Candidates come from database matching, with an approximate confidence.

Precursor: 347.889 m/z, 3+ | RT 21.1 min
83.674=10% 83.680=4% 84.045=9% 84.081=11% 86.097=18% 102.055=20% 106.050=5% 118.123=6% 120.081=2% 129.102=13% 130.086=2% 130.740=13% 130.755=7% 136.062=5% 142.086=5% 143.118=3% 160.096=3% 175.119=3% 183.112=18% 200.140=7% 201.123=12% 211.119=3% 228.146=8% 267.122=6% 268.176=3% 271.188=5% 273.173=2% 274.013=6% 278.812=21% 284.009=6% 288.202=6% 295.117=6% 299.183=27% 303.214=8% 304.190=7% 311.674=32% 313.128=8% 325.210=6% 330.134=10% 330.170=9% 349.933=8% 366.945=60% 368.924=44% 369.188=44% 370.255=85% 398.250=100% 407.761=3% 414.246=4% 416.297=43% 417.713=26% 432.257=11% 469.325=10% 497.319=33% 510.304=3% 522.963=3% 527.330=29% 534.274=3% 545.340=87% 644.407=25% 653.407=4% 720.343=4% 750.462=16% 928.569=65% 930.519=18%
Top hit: ARAVVEKRL
ID confidence: almost certain, 99%
Modifications: none
Share of listed intensity explained: 49%
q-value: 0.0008
Species: Homo sapiens
Assigned peaks: 84.045 Imm-E-H2O, 84.081 Imm-K-NH3, 86.097 Imm-L/I, 102.055 Imm-E, 200.140 y3-NH3++, 211.119 b2-NH3, 228.146 b2, 271.188 a3, 273.173 y4++, 288.202 y2, 299.183 b3, 370.255 a4, 398.250 b4, 407.761 y7++, 414.246 internal EKR, 416.297 y3, 469.325 a5, 497.319 b5, 527.330 y4-H2O, 545.340 y4, 644.407 y5

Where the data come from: The specimen is from Homo sapiens. Conditions of this sample: material: leukemic blasts; clinical group: acute myeloid leukemia; extract: MHC class I peptides. Protease treatment was omitted before the peptides were measured. Instrument used: Q Exactive HF.